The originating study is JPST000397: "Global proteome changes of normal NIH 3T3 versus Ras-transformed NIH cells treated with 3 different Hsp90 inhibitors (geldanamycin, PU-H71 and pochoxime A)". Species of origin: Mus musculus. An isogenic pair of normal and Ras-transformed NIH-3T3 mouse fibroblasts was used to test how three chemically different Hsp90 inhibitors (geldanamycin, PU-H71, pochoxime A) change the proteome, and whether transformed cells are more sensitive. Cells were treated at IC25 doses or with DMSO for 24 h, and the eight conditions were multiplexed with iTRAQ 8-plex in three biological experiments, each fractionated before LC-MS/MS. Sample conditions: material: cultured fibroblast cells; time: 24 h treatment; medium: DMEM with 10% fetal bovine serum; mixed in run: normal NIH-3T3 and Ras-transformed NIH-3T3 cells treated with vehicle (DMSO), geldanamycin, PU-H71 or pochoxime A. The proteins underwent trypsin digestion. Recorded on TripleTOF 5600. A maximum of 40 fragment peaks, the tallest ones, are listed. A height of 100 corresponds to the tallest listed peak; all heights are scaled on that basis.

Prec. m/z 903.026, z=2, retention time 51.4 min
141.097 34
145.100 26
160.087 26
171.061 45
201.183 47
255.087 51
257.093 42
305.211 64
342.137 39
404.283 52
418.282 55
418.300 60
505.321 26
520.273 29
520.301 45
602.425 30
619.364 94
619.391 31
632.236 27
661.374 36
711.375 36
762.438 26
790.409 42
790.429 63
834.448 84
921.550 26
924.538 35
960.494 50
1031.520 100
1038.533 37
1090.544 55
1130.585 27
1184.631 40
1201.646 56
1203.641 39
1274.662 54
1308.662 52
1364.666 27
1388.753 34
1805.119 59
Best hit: (itraq8)-LLAIGEVGLDFTPR
Probability: 0.90
Not ruled out: none
Formula: C76[13C]7H137N20[15N]O23
Intensity explained: 13%
Backbone bonds with an ion: 4 of 13
Protein's organism: Mus musculus
Neutral mass: 1804.037 Da
Stretches of unproven order: G5-R14
Annotated peaks: b1 at 418.300 | y10 at 1090.544 | y12 at 1274.662 | y11 at 1203.641 | b3 at 602.425